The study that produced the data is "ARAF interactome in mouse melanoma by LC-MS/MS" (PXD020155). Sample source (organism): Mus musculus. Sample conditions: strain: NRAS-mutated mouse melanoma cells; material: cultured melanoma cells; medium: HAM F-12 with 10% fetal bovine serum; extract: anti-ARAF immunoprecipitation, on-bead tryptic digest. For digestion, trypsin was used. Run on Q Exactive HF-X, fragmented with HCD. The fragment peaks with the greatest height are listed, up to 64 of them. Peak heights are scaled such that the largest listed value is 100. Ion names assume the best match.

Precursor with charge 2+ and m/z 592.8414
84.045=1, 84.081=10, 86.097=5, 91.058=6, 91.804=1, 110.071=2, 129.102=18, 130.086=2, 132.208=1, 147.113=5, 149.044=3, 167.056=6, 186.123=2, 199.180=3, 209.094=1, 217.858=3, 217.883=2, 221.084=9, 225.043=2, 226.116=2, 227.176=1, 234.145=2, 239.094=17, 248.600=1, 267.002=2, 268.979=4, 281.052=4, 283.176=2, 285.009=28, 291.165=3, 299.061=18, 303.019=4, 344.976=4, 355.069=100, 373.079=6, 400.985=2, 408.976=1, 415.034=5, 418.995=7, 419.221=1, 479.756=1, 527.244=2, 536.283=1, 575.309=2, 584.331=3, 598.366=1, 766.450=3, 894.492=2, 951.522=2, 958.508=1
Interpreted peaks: 147.113: y1 +K | 234.145: y2 +S | 291.165: y3 +G | 419.221: y4 +Q | 958.508: y9 | 479.756: y9 2+ | 227.176: b2 +LL | 598.366: b5 +TRN | 766.450: b7 +PA | 951.522: b9 +QG | 129.102: y1-H2O | 130.086: y1-NH3 | 199.180: a2 | 584.331: precursor-NH3 2+ | 84.045: Imm-Q-NH3 | 84.081: Imm-K-NH3 | 86.097: Imm-L/I
Candidates: {"LLTRNPAQGSK": "90%"}
PTMs: none | Formula: C50H89N17O16 | Calculated monoisotopic mass: 1183.6673 Da | Taxon: Mus musculus | Neutral mass: 1183.668 Da